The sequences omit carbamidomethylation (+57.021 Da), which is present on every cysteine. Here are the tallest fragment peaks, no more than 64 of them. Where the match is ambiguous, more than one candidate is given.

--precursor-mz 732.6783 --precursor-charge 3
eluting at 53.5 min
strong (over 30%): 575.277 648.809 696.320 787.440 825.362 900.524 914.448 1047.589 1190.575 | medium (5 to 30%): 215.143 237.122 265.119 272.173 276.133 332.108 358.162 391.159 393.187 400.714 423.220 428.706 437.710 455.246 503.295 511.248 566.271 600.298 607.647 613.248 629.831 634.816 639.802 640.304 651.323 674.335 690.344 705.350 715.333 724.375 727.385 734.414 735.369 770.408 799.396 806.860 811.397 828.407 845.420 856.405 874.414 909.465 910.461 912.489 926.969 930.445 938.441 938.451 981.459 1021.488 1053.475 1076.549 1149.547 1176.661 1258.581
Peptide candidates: {"ENKIDDLVSEDLEGSEFEK": 0.90}
Modified residues: none | Molecular formula: C93H146N22O39 | Mass error: +0.6 ppm | Intensity explained: 25% | Backbone bonds with an ion: 8 of 18
Peak annotations:
internal SED: 332.108
b6²⁺: 358.162
y3: 423.220
b8-H2O²⁺: 455.246
b5: 600.298
y6: 696.320
b6: 715.333
b7-NH3: 811.397
y7: 825.362
b7: 828.407
b8-H2O: 909.465
b8-NH3: 910.461
y8: 938.451
y9: 1053.475
b11: 1258.581
Probable second peptide in the scan: FQDYLFENVYK, charge 2, m/z 733.35; its peaks: b2 276.133, b3 391.159, y6 799.396, y7 912.489, y9 1190.575

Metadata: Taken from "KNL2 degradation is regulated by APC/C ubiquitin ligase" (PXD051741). Organism: Arabidopsis thaliana. Experimental condition: extract: IgG bead affinity purification, in-gel tryptic digest. Cleavage enzyme: trypsin. The experiment used maXis as its mass spectrometer.